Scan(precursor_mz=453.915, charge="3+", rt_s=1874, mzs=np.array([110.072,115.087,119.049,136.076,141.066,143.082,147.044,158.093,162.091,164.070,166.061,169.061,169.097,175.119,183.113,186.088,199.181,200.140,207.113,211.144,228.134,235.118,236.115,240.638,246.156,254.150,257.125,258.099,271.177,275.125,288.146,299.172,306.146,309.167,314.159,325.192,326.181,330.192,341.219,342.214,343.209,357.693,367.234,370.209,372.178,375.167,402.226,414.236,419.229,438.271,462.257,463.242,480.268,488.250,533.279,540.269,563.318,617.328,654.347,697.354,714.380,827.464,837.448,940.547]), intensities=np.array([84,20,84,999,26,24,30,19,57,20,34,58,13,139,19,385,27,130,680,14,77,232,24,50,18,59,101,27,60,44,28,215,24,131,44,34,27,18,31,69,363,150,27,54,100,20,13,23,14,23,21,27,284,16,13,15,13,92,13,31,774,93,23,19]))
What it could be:
1. YAANILPHHPAR | 99%
Modified residues: none
Cleavages seen: 10 of 11
From protein: Acid-sensing ion channel 1 (ASIC1, P78348)
Residues: 509-520
Species: Homo sapiens
Neutral mass: 1358.723 Da
Assigned peaks:
  175.12 y1
  246.16 y2
  343.21 y3
  480.27 y4
  240.64 y4++
  617.33 y5
  309.17 y5++
  714.38 y6
  357.69 y6++
  827.46 y7
  414.24 y7++
  940.55 y8
  563.32 y10++
  306.15 b3
  158.09 y1-NH3
  326.18 y3-NH3
  462.26 y4-H2O
  463.24 y4-NH3
  697.35 y6-NH3
  207.11 a2
  115.09 internal AA-CO
  143.08 internal AA
  169.10 internal PA
  186.09 internal AN
  200.14 internal NI-CO
  211.14 internal LP
  228.13 internal NI
  235.12 internal PH
  257.13 internal AAN
  275.13 internal HH
  299.17 internal ANI
  341.22 internal NIL
  370.21 internal AANI
  372.18 internal PHH
  438.27 internal NILP
  540.27 internal PHHPA
  110.07 immonium H
  136.08 immonium Y

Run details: This sample is of Homo sapiens origin. Fragmentation technique: HCD.